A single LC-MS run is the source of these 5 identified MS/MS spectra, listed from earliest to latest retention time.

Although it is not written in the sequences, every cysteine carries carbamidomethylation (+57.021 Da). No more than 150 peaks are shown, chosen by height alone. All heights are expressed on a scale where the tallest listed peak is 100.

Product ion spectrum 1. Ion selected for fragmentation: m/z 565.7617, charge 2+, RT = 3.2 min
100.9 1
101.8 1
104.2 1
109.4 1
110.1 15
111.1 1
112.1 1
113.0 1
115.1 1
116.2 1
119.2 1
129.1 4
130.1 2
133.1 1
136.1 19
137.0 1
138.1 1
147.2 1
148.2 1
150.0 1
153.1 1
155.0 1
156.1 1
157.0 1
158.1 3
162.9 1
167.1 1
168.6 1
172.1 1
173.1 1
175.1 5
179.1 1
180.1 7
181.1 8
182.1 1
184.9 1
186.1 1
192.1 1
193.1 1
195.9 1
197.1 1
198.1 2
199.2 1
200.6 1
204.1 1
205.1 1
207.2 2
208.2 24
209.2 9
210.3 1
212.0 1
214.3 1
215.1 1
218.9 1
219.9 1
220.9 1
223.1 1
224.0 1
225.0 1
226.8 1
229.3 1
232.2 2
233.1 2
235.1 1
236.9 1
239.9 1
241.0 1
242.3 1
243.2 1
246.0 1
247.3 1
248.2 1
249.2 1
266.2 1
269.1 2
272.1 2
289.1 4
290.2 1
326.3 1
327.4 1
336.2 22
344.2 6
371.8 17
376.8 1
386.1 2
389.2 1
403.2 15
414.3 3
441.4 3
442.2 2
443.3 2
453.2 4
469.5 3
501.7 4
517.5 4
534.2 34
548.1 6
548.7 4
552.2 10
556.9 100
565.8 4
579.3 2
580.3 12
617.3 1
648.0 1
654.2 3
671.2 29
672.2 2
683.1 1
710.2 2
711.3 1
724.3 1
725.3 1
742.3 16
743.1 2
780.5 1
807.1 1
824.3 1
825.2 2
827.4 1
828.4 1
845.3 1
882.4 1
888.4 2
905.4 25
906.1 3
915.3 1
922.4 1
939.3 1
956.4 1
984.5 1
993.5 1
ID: QPYAHMNGGR (near certain)
Modified residues: none; Molecular formula: C47H71N17O14S; Mass error: +0.1 ppm; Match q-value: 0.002; Precursor neutral mass: 1129.509 Da; Order not shown by the fragments: none
Peak annotations:
ion	m/z
y1	175.1
y3	289.1
y4	403.2
y5	534.2
y6	671.2
y6^2	336.2
y7	742.3
y7^2	371.8
y8	905.4
y8^2	453.2
y9^2	501.7
y1-17	158.1
y6-17	654.2
y8-17	888.4
b2-18	208.2
b5-17	580.3
b7-17	825.2
prec-18^2	556.9
H immonium	110.1
Y immonium	136.1
y6+i	672.2
y7+i	743.1

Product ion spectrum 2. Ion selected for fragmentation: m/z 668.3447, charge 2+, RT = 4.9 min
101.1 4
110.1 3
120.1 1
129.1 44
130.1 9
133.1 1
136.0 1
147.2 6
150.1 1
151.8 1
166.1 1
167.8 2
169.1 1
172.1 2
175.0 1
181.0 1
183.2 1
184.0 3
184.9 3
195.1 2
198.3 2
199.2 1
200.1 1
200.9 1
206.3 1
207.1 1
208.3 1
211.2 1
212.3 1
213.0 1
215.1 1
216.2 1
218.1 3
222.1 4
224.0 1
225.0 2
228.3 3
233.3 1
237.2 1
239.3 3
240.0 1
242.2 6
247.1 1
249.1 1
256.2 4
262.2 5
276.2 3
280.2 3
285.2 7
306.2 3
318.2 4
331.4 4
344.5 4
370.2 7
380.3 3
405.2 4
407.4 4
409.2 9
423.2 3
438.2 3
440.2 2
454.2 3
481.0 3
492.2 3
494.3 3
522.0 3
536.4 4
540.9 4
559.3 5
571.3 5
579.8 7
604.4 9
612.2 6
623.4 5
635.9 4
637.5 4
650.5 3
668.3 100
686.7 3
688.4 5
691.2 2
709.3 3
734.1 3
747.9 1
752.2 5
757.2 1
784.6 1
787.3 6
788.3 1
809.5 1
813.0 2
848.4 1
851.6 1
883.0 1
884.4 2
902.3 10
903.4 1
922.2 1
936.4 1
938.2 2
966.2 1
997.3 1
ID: IKQDVESLM(ox)EK (near certain)
Modified residues: oxidation on M9; Molecular formula: C56H98N14O21S; Mass error: -0.2 ppm; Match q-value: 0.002; Precursor neutral mass: 1334.675 Da; Order not shown by the fragments: I1-K2, D4-E6
Peak annotations:
ion	m/z
y1	147.2
y2	276.2
y3	423.2
y4	536.4
y5	623.4
b2	242.2
b3	370.2
y1-18	129.1
y3-18	405.2

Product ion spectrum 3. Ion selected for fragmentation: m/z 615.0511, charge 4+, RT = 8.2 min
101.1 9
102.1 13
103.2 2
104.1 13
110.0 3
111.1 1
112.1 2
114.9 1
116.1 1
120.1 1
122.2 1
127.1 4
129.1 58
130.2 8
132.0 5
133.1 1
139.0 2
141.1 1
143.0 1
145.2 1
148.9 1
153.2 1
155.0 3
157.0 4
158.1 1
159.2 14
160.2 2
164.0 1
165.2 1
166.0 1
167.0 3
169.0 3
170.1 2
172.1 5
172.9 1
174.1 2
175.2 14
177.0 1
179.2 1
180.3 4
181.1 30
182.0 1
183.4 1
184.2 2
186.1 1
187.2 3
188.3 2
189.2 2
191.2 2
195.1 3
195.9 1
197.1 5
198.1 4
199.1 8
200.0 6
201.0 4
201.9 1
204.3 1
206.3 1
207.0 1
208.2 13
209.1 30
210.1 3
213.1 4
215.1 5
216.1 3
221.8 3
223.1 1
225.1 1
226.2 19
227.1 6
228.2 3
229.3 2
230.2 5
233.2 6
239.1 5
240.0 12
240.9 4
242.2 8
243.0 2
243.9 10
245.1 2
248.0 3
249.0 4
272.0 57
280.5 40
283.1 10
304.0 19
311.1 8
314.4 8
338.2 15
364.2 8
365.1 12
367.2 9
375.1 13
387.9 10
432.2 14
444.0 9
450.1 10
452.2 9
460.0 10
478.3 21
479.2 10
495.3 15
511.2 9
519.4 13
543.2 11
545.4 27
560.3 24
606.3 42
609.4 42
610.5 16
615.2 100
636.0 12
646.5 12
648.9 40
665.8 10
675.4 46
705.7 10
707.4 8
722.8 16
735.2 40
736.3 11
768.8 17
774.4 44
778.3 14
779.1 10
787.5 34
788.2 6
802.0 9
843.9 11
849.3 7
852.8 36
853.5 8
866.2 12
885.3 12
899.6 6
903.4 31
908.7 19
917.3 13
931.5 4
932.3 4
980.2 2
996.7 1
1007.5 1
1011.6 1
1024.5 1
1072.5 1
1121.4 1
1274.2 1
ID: QPVGNQEMENLKWEVDQKER (near certain)
Modified residues: none; Molecular formula: C104H165N31O36S; Mass error: -0.1 ppm; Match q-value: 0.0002; Precursor neutral mass: 2456.175 Da; Order not shown by the fragments: Q1-P2, V3-Q6
Peak annotations:
ion	m/z
y1	175.2
y2	304.0
y3	432.2
y4	560.3
y5	675.4
y5^2	338.2
y6	774.4
y7	903.4
y7^2	452.2
y8^2	545.4
y9^2	609.4
y10^2	665.8
y11^2	722.8
y12^2	787.5
y13^2	852.8
y14^2	917.3
b2	226.2
y1-18	157.0
y4-17	543.2
b2-17	209.1
b4-17	365.1
b6-18	606.3
a1	101.1
b13^2 or y12-18^2	778.3
M immonium	104.1

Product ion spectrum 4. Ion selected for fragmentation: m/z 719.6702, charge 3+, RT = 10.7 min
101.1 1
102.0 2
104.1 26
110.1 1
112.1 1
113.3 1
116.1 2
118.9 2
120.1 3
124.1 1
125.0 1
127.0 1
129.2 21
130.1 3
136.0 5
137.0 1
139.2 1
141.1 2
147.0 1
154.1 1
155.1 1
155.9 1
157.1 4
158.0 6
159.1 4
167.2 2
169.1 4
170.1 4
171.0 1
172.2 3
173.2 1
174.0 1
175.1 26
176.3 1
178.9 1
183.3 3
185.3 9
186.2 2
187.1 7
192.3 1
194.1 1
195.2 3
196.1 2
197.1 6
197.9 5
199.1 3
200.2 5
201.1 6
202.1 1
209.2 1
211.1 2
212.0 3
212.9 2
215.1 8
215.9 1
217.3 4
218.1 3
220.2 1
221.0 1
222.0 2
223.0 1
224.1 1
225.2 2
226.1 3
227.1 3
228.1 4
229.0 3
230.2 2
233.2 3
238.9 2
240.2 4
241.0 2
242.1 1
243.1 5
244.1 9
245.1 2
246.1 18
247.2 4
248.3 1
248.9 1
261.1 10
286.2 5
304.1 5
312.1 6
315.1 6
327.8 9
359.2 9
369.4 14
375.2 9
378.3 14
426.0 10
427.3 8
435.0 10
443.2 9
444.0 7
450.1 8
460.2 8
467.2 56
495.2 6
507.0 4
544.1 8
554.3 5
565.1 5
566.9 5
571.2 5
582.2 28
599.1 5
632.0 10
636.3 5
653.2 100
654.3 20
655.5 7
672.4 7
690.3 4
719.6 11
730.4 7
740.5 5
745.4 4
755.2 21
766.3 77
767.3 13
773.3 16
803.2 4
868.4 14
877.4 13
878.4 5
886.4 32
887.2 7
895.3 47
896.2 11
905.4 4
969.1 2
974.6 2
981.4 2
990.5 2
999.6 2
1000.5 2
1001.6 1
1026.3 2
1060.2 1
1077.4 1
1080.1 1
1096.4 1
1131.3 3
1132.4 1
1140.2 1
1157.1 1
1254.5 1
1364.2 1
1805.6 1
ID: KDAQQTTLMNMEIADYER (near certain)
Modified residues: none; Molecular formula: C89H145N25O33S2; Mass error: +0.4 ppm; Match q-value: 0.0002; Precursor neutral mass: 2155.989 Da; Order not shown by the fragments: K1-D2, M9-M11
Peak annotations:
ion	m/z
y1	175.1
y2	304.1
y3	467.2
y4	582.2
y5	653.2
y6	766.3
y7	895.3
b2	244.1
b3	315.1
b4	443.2
b5	571.2
b6	672.4
b7	773.3
b8	886.4
b11^2	632.0
y1-18	157.1
y3-17	450.1
y7-18	877.4
b2-18	226.1
b5-17	554.3
b7-18	755.2
b7-18^2	378.3
b8-18	868.4
a7	745.4
M immonium	104.1
Y immonium	136.0
y6+i	767.3
b8+i	887.2
y7+i	896.2

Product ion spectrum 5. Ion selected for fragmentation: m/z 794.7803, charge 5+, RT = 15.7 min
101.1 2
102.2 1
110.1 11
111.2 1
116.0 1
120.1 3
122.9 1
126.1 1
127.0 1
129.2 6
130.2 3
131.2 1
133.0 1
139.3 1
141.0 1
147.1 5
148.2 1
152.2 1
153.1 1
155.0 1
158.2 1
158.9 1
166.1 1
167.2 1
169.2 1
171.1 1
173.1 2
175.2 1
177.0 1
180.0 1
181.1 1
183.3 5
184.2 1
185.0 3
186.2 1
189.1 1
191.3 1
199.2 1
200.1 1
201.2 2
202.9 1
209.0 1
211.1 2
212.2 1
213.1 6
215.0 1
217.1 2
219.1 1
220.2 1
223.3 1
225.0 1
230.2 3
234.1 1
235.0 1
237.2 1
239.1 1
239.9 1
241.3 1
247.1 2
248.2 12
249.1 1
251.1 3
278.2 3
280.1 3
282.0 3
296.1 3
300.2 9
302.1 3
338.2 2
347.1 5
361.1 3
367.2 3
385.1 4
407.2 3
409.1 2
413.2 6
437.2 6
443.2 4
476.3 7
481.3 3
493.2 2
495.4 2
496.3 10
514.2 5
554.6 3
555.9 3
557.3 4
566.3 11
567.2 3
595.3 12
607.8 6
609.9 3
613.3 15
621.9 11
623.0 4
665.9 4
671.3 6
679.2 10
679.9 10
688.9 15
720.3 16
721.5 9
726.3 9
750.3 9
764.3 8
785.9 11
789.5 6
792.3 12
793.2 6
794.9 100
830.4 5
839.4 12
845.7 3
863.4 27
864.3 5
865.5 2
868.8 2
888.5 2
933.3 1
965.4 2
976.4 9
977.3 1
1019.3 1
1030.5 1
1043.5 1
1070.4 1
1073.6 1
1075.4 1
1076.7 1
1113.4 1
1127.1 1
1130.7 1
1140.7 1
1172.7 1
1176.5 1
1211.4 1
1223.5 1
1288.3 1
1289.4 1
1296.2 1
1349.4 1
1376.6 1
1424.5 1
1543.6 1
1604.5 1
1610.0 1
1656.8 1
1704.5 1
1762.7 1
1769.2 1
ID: (pyro)-QGMHELLAPIVFVLHCDHQAFLHASESAQPSEEMK (very likely)
Modified residues: cyclisation to pyroglutamate on the N-terminus; Molecular formula: C175H265N47O53S3; Mass error: +0.1 ppm; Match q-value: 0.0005; Precursor neutral mass: 3968.865 Da; Order not shown by the fragments: Q1-M3, P9-I10, V11-Q29, P30-E32
Peak annotations:
ion	m/z
y1	147.1
y2	278.2
y3	407.2
y6	720.3
b3	300.2
b4	437.2
b4^2	219.1
b5	566.3
b6	679.2
b7	792.3
b8	863.4
b10	1073.6
y1-18	129.2
y7-18	830.4
b3-18	282.0
a2	141.0
a4	409.1
a7	764.3
H immonium	110.1
F immonium	120.1
b5+i	567.2
b7+i	793.2
b8+i	864.3

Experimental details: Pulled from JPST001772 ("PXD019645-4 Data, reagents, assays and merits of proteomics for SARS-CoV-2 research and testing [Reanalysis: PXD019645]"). Peptides were produced with trypsin as the protease. These spectra were measured on Orbitrap Fusion Lumos. Low-resolution MS/MS; allow 0.5 m/z on fragment masses.